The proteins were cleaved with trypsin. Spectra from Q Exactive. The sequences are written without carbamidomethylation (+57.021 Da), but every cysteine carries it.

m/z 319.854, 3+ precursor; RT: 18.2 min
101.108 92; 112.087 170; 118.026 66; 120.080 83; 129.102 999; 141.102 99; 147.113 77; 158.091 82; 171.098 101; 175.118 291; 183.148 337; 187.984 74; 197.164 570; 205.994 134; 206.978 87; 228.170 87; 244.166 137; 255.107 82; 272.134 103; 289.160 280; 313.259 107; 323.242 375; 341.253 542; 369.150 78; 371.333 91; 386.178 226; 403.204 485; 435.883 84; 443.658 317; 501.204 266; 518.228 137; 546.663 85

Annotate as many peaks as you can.
175.118 [y(1)], 289.160 [y(2)], 403.204 [y(3)], 518.228 [y(4)], 228.170 [b(2)], 341.253 [b(3)], 158.091 [y(1)-NH3], 272.134 [y(2)-NH3], 386.178 [y(3)-NH3], 501.204 [y(4)-NH3], 323.242 [b(3)-H2O], 101.108 [a(1)], 313.259 [a(3)], 112.087 [imm R-NH3]

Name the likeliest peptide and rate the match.
1. KVLVDNNR | secure, 99%

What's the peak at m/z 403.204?
Ion: y(3). m/z: 403.204. Corresponds to the last 3 residues (NNR), charge 1+.

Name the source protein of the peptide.
DUF1565 domain-containing protein (HMPREF9195_00873, A0AA87NR68, Treponema medium), residues 306 to 313; number of other genes with the same peptide: 1.

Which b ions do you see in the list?
b2 and b3.